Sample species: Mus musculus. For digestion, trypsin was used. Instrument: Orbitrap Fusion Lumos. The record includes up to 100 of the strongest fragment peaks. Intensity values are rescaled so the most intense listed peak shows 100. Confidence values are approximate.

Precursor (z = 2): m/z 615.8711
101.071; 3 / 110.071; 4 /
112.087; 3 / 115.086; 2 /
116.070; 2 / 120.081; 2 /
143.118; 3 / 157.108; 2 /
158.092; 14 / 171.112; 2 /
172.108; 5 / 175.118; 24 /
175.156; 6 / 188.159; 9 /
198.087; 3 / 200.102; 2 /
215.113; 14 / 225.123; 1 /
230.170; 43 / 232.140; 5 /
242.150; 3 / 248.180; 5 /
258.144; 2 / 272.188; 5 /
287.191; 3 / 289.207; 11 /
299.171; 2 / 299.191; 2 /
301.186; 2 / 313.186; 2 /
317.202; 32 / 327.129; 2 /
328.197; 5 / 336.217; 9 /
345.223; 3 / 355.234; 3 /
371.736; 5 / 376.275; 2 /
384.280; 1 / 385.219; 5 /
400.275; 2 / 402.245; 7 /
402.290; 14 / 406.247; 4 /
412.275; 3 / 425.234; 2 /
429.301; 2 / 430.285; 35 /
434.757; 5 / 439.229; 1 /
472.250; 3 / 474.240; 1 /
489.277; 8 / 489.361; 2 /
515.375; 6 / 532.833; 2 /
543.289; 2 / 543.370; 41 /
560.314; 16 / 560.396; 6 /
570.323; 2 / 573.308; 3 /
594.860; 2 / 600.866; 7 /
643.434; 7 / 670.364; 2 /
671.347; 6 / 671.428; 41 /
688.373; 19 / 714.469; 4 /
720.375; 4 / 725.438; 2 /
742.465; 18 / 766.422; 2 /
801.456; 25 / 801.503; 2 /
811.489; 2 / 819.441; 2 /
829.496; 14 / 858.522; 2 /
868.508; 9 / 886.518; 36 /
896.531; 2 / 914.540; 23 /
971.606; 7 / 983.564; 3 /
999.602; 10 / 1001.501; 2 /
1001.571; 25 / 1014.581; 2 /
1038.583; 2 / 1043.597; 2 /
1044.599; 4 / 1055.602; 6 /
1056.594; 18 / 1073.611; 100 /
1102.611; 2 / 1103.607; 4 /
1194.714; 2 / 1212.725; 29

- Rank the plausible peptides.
  [TMT6plex]-SLLQASGLGR
ID confidence: very strong
Runners-up: none

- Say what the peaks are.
  101.071 -> imm. Q; 112.087 -> imm. R-NH3; 143.118 -> internal GL-CO; 157.108 -> y1-H2O; 158.092 -> y1-NH3; 171.112 -> internal GL; 172.108 -> internal QA-CO; 175.118 -> y1; 200.102 -> internal QA; 215.113 -> y2-NH3; 230.170 -> tag ion; 232.140 -> y2; 242.150 -> internal LQ; 258.144 -> internal SGL; 289.207 -> a1; 313.186 -> internal LQA; 317.202 -> b1; 328.197 -> y3-NH3; 345.223 -> y3; 355.234 -> internal LLQ; 385.219 -> y4-NH3; 402.245 -> y4; 402.290 -> a2; 412.275 -> b2-H2O; 430.285 -> b2; 472.250 -> y5-NH3; 489.277 -> y5; 515.375 -> a3; 543.289 -> y6-NH3; 543.370 -> b3; 560.314 -> y6; 643.434 -> a4; 670.364 -> y7-H2O; 671.347 -> y7-NH3; 671.428 -> b4; 688.373 -> y7; 714.469 -> a5; 725.438 -> b5-NH3; 742.465 -> b5; 801.456 -> y8; 801.503 -> a6; 811.489 -> b6-H2O; 829.496 -> b6; 858.522 -> a7; 868.508 -> b7-H2O; 886.518 -> b7; 896.531 -> y9-H2O; 914.540 -> y9; 971.606 -> a8; 999.602 -> b8

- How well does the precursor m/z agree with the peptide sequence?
  The m/z should be 615.8720 in theory, so the error is -1.5 ppm.

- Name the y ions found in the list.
  y1, y2, y3, y4, y5, y6, y7, y8 and y9.

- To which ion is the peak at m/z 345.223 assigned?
  m/z 345.223 represents y3, namely the last 3 residues (LGR), charge 1+.

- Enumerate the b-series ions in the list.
  b1, b2, b3, b4, b5, b6, b7 and b8.